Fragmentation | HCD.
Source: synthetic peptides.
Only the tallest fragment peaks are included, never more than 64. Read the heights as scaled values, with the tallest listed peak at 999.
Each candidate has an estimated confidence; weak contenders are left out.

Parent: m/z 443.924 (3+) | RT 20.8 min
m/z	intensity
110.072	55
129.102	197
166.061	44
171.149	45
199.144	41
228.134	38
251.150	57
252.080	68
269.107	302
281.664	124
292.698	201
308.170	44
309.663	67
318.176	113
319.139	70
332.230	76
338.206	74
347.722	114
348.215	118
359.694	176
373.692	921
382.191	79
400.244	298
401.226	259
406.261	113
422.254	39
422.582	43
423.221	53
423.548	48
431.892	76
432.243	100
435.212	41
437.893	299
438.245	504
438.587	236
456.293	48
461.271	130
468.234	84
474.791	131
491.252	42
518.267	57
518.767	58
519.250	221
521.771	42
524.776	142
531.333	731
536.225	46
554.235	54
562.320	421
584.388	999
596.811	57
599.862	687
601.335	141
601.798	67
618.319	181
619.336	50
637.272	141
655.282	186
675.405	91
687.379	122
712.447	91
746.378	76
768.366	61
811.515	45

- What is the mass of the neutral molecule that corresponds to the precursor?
  Subtract 1.00728 from the m/z and multiply the result by 3: 1328.750 Da.

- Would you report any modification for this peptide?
  None.

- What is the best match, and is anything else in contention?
  MHLHVQPLRAK
Confidence in the match: 99%

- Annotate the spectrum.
  110.072 (H immonium) | 129.102 (y1-H2O) | 228.134 (int. VQ) | 251.150 (int. HL) | 269.107 (b2) | 292.698 (y5^2) | 309.663 (b5^2) | 348.215 (y6-NH3^2) | 373.692 (b6^2) | 382.191 (b3) | 400.244 (y10^3) | 406.261 (y7^2) | 438.245 (p-NH3^3) | 474.791 (y8^2) | 491.252 (a4) | 519.250 (b4) | 531.333 (y9^2) | 584.388 (y5) | 599.862 (y10^2) | 618.319 (b5) | 712.447 (y6) | 746.378 (b6) | 811.515 (y7)
Probable second peptide in the scan: HWETTLTEGKK (3+, m/z 443.90): 332.230 (y3) | 461.271 (y4) | 554.235 (b4) | 562.320 (y5) | 655.282 (b5) | 675.405 (y6) | 768.366 (b6)